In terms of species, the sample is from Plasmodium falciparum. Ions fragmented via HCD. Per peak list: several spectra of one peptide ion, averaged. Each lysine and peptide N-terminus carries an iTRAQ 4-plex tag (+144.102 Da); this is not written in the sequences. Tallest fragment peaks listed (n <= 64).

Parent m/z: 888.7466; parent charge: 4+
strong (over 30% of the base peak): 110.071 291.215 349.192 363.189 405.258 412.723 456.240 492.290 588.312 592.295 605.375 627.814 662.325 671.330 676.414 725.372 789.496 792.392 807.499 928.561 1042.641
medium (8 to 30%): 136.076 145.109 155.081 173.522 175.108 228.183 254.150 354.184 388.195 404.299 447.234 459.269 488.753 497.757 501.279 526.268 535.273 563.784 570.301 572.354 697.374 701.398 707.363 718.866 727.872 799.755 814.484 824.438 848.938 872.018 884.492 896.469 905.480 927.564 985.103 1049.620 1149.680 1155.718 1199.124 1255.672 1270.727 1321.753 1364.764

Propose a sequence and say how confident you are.
NEISHVSTGGGASLELLEGKELPGVLALSNK
ID confidence: 99%
Also possible: none in contention

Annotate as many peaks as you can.
110.071 Imm-H | 145.109 intact tag | 155.081 int(PG) | 254.150 int(PGV) | 291.215 y1 | 354.184 b5-H2O^2+ | 363.189 b5^2+ | 388.195 b2 | 405.258 y2 | 412.723 b6^2+ | 447.234 b7-H2O^2+ | 456.240 b7^2+ | 459.269 int(EGK) | 492.290 y3 | 497.757 b8-H2O^2+ | 501.279 b3 | 526.268 b9-H2O^2+ | 535.273 b9^2+ | 563.784 b10^2+ | 570.301 b4-H2O | 572.354 int(LEGK) | 588.312 b4 | 592.295 b11^2+ | 605.375 y4 | 627.814 b12^2+ | 662.325 b13-H2O^2+ | 671.330 b13^2+ | 676.414 y5 | 697.374 a5 | 707.363 b5-H2O | 718.866 b14-H2O^2+ | 725.372 b5 | 727.872 b14^2+ | 789.496 y6 | 792.392 b15^2+ | 799.755 b21^3+ | 807.499 y13^2+ | 824.438 b6 | 848.938 b16^2+ | 872.018 y14^2+ | 884.492 precursor-NH3^4+ | 896.469 b17-H2O^2+ | 905.480 b17^2+ | 928.561 y15^2+ | 985.103 y16^2+ | 1042.641 y9 | 1049.620 y17^2+ | 1149.680 y19^2+ | 1155.718 y10 | 1199.124 b21^2+ | 1255.672 b22^2+ | 1270.727 y23^2+ | 1364.764 y25^2+

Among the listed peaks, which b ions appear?
b2, b3, b4, b5, b6, b7, b9, b10, b11, b12, b13, b14, b15, b16, b17, b21 and b22.

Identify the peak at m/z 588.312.
m/z 588.312 is b4: the first 4 residues (NEIS), charge 1+.

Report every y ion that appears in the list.
y1, y2, y3, y4, y5, y6, y9, y10, y13, y14, y15, y16, y17, y19, y23 and y25.

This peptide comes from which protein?
Phosphoglycerate kinase (PGK, P27362), residues 386 to 416.